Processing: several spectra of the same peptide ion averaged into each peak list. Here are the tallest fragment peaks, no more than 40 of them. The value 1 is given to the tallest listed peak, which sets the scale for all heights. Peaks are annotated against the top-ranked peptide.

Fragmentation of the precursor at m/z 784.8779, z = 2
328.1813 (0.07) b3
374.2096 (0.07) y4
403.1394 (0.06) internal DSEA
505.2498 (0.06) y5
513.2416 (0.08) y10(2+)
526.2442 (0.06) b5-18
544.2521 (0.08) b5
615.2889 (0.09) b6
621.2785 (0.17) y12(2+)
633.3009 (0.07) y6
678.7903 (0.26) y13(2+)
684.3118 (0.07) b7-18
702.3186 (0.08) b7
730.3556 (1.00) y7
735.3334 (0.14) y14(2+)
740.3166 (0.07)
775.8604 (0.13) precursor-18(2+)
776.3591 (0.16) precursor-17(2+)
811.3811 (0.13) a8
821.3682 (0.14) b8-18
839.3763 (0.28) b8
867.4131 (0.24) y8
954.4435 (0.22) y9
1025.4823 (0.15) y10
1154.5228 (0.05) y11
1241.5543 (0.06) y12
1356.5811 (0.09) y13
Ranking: {"VIDSEASHPQMAGAR": "almost certain"}
Calculated monoisotopic mass: 1567.7413 Da; Bonds covered: 11 of 14

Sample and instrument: Sampled organism(s): Zea mays. Ions fragmented via CID.